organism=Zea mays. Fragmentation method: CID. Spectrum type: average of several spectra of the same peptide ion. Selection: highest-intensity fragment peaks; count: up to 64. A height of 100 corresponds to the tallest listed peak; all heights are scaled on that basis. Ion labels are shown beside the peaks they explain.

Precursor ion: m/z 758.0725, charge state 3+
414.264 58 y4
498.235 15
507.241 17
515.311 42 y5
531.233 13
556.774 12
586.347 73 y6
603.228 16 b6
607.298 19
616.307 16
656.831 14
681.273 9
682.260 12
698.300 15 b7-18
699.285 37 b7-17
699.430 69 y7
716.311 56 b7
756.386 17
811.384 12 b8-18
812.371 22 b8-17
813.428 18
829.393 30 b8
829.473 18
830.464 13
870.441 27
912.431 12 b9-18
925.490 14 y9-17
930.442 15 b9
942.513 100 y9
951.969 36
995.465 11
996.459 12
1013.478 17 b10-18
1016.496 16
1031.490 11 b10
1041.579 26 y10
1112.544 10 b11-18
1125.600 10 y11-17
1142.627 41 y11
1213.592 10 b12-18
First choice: ANSESNIITTVTVNEIATPGLK
Confidence: high, 99%
Calculated monoisotopic mass: 2271.1958 Da
Intensity explained: 70%
Residues the ladder does not order: A1-N6, N14-E15, P19-K22